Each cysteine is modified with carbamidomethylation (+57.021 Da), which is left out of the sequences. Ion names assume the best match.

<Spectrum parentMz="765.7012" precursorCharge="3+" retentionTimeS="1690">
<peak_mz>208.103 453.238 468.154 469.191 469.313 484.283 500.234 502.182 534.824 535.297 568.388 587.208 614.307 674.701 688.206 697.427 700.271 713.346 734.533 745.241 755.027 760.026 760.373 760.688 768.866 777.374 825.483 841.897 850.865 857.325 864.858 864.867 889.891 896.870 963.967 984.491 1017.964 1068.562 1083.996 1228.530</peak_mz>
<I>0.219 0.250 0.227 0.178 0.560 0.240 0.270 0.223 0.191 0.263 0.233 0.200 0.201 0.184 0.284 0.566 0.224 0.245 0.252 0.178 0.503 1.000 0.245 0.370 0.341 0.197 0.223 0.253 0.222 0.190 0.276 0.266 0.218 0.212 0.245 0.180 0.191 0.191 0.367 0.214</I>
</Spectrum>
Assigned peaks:
469.313  y4
568.388  y5 +V
697.427  y6 +E
825.483  y7 +Q
1068.562  y9 +QD
1083.996  y17++
614.307  b5
984.491  b8 +EQL
1017.964  b16-NH3++
760.026  parent-NH3+++
500.234  internal ELEQ
Possible peptides:
#1 KNEELEQLY[+79.9663]QDQEVPKPK: good
Mass error: -0.6 ppm | Intensity explained: 36% | Source protein: Pyridoxine-5'-phosphate oxidase (PNPO, Q9NVS9) | Position in protein: 187-204 | Organism: Homo sapiens | Neutral mass: 2294.082 Da

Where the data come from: The sample analysed here came from Homo sapiens. The sample: strain: HEK293T; material: cell lysate; extract: TiO2 phosphopeptide enrichment. Proteins were digested with trypsin.